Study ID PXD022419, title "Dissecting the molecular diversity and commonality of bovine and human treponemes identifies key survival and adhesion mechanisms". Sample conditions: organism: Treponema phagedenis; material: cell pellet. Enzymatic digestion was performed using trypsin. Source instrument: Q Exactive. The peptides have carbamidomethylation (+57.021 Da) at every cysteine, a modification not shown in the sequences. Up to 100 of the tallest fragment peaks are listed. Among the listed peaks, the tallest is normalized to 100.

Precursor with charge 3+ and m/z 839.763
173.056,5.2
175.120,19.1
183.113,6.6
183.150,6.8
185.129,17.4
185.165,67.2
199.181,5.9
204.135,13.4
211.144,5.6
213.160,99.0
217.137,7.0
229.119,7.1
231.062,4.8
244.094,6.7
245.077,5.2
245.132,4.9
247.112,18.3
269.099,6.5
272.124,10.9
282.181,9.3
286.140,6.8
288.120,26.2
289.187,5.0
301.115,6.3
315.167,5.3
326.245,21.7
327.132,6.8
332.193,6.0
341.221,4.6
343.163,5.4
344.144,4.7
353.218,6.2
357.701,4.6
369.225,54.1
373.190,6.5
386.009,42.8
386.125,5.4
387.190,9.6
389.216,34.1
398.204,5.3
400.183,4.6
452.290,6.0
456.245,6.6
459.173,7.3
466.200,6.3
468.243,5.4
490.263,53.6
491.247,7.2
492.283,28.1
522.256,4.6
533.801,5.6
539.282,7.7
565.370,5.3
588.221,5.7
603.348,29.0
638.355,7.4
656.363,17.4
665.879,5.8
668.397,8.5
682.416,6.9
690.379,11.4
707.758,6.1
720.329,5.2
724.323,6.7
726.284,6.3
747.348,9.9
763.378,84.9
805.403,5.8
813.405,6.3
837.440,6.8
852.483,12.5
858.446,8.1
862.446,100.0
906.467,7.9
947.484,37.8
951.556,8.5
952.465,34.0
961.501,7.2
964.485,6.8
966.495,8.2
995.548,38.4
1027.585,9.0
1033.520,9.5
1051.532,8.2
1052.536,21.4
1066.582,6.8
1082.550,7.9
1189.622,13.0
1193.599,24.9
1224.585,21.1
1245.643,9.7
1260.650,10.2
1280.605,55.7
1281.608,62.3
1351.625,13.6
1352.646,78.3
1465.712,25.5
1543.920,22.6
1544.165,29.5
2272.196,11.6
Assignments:
204.135 → y2+ +GK
332.193 → y3+ +Q
389.216 → y4+ +G
490.263 → y5+ +T
603.348 → y6+ +I
763.378 → y7+ +C
862.446 → y8+ +V
288.120 → b3+ +TGE
387.190 → b4+ +V
656.363 → b7+ +VGL
315.167 → y3-NH3+
373.190 → y7-H2O++
468.243 → b5-H2O+
638.355 → b7-H2O+
852.483 → b9-H2O+
951.556 → b10-H2O+
286.140 → int(GEV)
344.144 → int(LDD)
459.173 → int(LDDD)
Ranking:
1. TGEVVGLLTVLDDDEVVCITGQGK (prob. 90%)
Calculated mass: 2516.2680 Da
Share of listed intensity explained: 26%
Neutral mass: 2516.267 Da
Order not shown by the fragments: T1-E3, V5-L7, L8-V16, G23-K24